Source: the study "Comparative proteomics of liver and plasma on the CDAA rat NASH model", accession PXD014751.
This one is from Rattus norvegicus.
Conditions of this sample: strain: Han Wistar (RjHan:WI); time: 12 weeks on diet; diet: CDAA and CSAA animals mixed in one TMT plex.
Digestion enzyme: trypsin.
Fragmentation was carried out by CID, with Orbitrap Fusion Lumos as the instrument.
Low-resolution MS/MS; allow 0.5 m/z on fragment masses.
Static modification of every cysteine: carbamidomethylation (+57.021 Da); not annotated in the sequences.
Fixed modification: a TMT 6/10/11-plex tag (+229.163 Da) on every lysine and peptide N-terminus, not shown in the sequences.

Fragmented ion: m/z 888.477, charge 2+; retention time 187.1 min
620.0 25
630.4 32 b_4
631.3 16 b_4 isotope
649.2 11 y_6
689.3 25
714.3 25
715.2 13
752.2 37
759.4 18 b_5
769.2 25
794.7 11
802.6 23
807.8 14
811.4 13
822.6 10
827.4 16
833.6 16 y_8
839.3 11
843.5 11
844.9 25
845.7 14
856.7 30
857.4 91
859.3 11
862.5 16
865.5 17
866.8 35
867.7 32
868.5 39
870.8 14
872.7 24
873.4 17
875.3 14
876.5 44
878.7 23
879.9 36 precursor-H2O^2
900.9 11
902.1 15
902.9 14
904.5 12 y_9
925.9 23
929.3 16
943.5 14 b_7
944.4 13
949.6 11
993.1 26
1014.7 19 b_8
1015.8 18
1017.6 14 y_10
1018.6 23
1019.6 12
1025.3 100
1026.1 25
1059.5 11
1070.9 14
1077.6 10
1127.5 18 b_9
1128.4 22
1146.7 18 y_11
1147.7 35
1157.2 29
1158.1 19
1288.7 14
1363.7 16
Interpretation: ALTDELAALGCTGVR [confident]
Theoretical neutral mass: 1774.9450 Da
Matched intensity: 16%
Cleavages seen: 6 of 14
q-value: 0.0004
Observed mass: 1774.939 Da